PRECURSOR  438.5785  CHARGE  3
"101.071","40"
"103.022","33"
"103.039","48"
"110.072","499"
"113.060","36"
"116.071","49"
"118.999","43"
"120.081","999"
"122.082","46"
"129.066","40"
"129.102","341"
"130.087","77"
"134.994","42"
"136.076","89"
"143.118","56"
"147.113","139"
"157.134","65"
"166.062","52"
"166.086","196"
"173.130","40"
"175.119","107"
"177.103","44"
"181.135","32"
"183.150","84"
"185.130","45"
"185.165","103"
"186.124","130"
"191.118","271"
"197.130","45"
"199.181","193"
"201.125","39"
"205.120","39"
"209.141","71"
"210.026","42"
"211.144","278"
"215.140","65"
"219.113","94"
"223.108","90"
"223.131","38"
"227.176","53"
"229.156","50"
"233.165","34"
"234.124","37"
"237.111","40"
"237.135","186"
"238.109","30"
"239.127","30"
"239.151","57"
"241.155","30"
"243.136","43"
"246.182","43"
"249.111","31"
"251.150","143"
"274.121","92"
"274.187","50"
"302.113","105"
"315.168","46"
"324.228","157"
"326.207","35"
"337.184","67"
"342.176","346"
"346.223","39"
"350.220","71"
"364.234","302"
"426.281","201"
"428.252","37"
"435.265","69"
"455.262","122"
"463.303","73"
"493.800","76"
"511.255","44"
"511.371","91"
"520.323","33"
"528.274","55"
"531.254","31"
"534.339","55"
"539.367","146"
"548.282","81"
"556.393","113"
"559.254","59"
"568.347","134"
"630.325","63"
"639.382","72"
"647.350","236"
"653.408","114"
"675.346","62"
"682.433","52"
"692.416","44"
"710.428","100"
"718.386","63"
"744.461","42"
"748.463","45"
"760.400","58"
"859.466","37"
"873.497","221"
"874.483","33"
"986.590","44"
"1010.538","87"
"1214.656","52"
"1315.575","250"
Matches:
1) VGKENFALIHVS - 95%
Theoretical neutral mass: 1312.7139 Da | Precursor mass error: -0.2 ppm | Share of listed intensity explained: 35% | Cleavages seen: 7 of 11 | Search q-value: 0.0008 | Source protein: CTP synthase 1 (URA7, P28274) | Residues: 170-181 | Specificity: one end was not made by the enzyme
Ions assigned: 110.072 (H immonium), 120.081 (F immonium), 129.102 (a2), 205.120 (y2), 315.168 (internal GKE), 342.176 (y3), 350.220 (internal IHV), 364.234 (internal LIH), 455.262 (y4), 463.303 (internal LIHV), 511.255 (b5-NH3), 528.274 (b5), 568.347 (y5), 639.382 (y6), 647.350 (a6), 675.346 (b6), 859.466 (b8), 1214.656 (y11)

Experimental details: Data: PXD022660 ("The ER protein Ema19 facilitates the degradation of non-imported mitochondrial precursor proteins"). The study's record names Chlamydomonas reinhardtii and Saccharomyces cerevisiae. Sample details: material: cell lysate; medium: full medium with 2% glucose; extract: GFP-Trap co-immunoprecipitation, on-bead tryptic digest. Digestion: trypsin. Data acquired on Q Exactive HF. Fragment peaks have been charge-reduced to 1+ wherever their charge could be determined.